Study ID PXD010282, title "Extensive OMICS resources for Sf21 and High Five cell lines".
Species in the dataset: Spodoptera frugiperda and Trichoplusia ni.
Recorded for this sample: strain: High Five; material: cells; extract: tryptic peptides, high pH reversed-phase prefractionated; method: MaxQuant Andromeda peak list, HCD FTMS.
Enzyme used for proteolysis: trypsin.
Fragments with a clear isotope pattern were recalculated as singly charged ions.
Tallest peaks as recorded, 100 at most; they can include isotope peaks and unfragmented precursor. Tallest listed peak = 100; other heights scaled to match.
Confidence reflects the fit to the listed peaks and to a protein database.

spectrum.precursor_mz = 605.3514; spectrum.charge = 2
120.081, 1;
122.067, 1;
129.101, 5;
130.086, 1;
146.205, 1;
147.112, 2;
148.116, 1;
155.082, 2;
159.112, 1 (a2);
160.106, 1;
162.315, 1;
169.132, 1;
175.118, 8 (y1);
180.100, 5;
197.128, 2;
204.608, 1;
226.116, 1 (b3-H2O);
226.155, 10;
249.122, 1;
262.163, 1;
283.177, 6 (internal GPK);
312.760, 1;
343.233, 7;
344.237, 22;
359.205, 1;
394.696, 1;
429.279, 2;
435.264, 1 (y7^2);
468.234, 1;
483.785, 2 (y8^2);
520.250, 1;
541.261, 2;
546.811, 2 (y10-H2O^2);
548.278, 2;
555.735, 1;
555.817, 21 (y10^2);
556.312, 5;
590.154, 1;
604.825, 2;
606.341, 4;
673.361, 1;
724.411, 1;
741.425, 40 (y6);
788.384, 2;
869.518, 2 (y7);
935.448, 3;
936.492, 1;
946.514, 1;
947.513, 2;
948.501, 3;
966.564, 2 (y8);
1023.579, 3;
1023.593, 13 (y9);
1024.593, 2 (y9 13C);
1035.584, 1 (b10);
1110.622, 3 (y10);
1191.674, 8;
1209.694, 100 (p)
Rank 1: VSGPKPQLIDR
Reliability: very high
Could also be: none close
Mods: none; Precursor mass error: +0.4 ppm; Intensity explained: 64%; Cleavages seen: 6 of 10; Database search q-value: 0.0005; Observed mass: 1208.688 Da